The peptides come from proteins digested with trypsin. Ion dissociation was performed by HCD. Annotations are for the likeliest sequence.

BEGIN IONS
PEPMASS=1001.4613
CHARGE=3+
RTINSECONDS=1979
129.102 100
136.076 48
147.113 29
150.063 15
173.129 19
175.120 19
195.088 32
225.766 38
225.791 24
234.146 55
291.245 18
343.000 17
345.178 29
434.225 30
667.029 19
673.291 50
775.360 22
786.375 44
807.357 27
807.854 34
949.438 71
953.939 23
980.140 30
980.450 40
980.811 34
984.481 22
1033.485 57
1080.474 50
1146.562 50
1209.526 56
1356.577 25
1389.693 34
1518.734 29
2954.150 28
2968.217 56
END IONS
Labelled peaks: 129.102 [y1-H2O], 136.076 [imm(Y)], 147.113 [y1], 234.146 [y2], 345.178 [y3-H2O], 434.225 [y4], 673.291 [b6], 786.375 [b7], 807.357 [b13++], 807.854 [b13++ 13C], 949.438 [b8], 980.140 [precursor-CH4SO+++], 1033.485 [y9], 1080.474 [b9], 1146.562 [y10], 1209.526 [b10], 1356.577 [b11], 1389.693 [y13], 1518.734 [y14]
Proposed sequence: TREGNDLYMEM(ox)KESGVINEENIAESK
P(correct): 0.99
Modifications: oxidation on M11; Error: -0.8 ppm; Explained intensity: 66%; Bonds covered: 13 of 25; Neutral mass: 3001.362 Da